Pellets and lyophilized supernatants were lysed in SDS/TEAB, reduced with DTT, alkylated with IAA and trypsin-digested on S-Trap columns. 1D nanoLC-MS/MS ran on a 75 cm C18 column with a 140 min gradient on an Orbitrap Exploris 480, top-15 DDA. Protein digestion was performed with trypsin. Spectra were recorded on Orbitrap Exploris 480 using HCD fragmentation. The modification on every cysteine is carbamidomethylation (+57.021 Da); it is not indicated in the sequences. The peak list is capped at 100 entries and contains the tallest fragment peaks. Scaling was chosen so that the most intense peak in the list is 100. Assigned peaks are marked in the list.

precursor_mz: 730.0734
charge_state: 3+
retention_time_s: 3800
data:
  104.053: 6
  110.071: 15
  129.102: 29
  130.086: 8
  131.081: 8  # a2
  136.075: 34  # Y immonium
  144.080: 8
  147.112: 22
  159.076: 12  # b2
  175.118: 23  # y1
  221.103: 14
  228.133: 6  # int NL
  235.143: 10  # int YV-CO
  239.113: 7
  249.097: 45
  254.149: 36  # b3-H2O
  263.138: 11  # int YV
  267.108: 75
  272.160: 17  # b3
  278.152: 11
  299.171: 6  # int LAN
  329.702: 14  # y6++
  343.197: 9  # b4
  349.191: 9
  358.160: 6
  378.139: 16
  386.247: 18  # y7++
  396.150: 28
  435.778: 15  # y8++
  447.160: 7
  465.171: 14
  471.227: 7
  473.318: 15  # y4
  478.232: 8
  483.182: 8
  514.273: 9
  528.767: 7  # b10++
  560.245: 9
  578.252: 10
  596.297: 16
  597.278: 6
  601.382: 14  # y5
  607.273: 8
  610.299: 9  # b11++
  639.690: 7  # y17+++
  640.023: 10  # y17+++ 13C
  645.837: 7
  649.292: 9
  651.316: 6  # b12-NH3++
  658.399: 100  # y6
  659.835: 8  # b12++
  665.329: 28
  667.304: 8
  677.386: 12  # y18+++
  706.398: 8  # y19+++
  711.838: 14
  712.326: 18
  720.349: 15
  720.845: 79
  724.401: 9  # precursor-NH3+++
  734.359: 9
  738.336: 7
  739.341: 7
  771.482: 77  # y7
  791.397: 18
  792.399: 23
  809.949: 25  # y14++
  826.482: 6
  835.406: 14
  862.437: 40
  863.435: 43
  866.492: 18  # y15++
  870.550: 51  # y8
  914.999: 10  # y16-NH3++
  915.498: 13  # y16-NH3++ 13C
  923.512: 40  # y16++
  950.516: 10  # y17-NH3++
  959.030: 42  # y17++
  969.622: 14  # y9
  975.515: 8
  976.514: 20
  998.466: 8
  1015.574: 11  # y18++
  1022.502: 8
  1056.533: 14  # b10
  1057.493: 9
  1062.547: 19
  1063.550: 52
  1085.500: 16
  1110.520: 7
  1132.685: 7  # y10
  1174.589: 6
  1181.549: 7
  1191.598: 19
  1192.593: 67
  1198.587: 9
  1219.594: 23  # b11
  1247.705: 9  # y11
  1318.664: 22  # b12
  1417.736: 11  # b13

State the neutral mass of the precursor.
It is 2187.198 Da, since (m/z − 1.00728) × 3 gives that value.

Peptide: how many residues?
Residues: 20.

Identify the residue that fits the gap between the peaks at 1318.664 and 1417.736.
The match is valine (V): gap 99.072, residue mass 99.068.

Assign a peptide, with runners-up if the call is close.
ASLANLNEKDYVVIGQGIKR 99%
Probable co-eluting peptide: EHESLAALEEAMK, 2+, precursor 729.35. Ions: y1 = 147.112; b2 = 267.108; y2 = 278.152; y3 = 349.191; b3 = 396.150; y4 = 478.232; b4 = 483.182; y5 = 607.273; b6 = 667.304; b7 = 738.336; y7 = 791.397; y8 = 862.437; y9 = 975.515; y10 = 1062.547; y11 = 1191.598